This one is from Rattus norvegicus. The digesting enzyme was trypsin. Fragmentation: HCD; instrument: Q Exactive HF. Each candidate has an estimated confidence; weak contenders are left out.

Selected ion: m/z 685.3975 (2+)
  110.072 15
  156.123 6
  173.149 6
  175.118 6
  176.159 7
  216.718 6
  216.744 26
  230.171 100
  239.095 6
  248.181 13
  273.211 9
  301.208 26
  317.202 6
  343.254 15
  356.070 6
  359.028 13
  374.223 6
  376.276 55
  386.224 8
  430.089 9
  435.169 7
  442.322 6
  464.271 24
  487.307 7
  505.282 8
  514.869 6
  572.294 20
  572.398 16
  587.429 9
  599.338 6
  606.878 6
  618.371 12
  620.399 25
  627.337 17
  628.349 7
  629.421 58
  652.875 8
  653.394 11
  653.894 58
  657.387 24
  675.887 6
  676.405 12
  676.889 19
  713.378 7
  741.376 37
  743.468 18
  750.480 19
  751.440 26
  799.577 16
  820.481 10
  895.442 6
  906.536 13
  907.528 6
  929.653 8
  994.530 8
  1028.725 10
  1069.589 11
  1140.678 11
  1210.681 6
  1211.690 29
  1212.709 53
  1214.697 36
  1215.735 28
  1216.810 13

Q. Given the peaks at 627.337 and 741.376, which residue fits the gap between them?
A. The step is 114.039; asparagine (N) has residue mass 114.043 and matches it.

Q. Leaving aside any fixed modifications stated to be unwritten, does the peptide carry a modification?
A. Yes. The peptide carries the following: a TMT 6/10/11-plex tag on the N-terminus and a TMT 6/10/11-plex tag on K8.

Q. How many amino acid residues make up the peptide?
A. 8 amino acid residues.

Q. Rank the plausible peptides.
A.
  (tmt)-AYYNPGVK(tmt) [99%]

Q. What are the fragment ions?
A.
tag ion: 230.171
a1: 273.211
b1: 301.208
y1: 376.276
b2: 464.271
a3: 599.338
b3: 627.337
y4: 629.421
p-H2O²⁺: 676.405
p-NH3²⁺: 676.889
b4: 741.376
y5: 743.468
b6: 895.442
y6: 906.536
b7: 994.530
y7: 1069.589

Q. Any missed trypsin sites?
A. Zero missed sites.

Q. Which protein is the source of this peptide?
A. Disintegrin and metalloproteinase domain-containing protein 17 (Adam17, Q9Z1K9), residues 368 to 375.

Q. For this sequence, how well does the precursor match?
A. Theory gives m/z 685.3976; the error is then -0.2 ppm.